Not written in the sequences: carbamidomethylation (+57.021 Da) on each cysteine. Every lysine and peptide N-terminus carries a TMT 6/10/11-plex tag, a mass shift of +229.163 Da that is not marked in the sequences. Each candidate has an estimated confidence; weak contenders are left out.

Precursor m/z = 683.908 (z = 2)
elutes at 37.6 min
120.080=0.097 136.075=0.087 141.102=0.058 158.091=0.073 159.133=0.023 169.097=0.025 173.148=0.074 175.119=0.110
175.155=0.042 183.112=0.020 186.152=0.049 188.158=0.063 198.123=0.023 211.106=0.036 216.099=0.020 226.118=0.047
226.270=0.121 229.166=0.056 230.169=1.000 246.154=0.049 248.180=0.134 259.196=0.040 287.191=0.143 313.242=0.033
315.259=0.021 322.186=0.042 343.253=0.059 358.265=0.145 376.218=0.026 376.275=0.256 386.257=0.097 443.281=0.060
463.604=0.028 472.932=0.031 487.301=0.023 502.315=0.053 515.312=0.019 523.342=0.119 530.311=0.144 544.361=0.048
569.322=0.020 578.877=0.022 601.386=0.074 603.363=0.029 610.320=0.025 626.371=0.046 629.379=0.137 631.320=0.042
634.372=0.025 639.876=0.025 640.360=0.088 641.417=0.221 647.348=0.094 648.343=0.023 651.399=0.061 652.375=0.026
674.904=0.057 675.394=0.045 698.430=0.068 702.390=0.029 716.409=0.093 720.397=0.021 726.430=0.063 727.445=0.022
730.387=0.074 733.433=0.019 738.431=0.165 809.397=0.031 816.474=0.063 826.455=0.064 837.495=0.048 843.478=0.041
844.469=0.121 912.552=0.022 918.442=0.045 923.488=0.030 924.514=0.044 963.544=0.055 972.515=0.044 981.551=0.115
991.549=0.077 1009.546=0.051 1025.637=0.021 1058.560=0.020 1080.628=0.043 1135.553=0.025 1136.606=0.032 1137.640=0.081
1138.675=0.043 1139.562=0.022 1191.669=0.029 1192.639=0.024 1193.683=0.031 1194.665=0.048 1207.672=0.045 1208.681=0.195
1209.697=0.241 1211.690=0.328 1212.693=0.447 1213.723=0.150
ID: GVGSVSQFK
Probability: 0.99
Modified residues: only the fixed ones
Elemental formula: C56[13C]8H105N13[15N]2O17
Calculated monoisotopic mass: 1365.8022 Da
Matched intensity: 42%
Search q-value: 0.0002
Protein's organism: Homo sapiens
Order not fixed by the main ion series: none
Labelled peaks:
  230.17 cleaved tag
  376.28 y1
  738.43 y4
  358.27 a2
  530.31 b4
  287.19 b1
  629.38 b5
  844.47 b7
  523.34 y2
  981.55 y7
  386.26 b2
  120.08 imm(F)
  716.41 b6
  601.39 a5
  826.46 b7-H2O
  816.47 a7
  651.40 y3
  443.28 b3
  674.90 p-H2O++
  963.54 y7-H2O
  502.32 a4
  837.50 y5
  675.39 p-NH3++
  1080.63 y8
  259.20 a1
  634.37 y3-NH3

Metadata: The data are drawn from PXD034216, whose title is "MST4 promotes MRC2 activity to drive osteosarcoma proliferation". The sample analysed here came from Homo sapiens. Conditions of this sample: strain: SaOS-2; material: osteosarcoma cells; tmt mix: MST4 overexpression and empty vector control, three replicates each. The proteins underwent trypsin digestion. Spectra from Orbitrap Fusion, fragmentation method HCD.